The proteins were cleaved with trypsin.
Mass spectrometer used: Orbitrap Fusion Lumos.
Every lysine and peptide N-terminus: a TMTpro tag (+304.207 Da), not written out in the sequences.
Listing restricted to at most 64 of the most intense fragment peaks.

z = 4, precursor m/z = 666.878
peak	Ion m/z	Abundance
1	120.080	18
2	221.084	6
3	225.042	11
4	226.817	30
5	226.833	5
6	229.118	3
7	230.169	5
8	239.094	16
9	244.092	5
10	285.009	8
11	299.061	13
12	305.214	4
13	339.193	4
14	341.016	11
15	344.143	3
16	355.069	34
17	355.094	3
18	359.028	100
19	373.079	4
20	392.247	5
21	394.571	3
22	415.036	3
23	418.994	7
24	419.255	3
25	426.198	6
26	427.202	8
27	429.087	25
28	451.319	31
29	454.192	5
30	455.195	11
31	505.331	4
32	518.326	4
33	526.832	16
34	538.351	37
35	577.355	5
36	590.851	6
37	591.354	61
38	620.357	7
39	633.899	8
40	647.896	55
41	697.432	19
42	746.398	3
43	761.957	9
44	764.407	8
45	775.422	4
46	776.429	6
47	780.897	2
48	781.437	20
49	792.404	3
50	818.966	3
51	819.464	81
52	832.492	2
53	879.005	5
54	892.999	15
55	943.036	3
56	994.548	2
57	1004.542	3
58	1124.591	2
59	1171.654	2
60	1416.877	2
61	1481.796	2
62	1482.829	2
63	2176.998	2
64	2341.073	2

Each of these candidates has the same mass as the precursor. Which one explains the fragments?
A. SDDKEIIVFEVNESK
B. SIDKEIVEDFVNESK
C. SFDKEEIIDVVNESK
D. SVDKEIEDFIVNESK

B fits best. Number of matched b and y ions: 5 for A, 13 for B, 5 for C and 5 for D.

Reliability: firm
Interpreted peaks: 819.464 b9(2+), 591.354 b5(2+), 647.896 b6(2+), 538.351 y2, 451.319 y1, 781.437 y4, 697.432 b7(2+), 120.080 imm F, 526.832 b4(2+), 892.999 b10(2+), 761.957 b8(2+), 764.407 y4-NH3, 620.357 b3, 392.247 b1, 244.092 NE internal, 305.214 cleaved tag, 505.331 b2, 229.118 ID internal, 344.143 VED internal, 1124.591 y7-H2O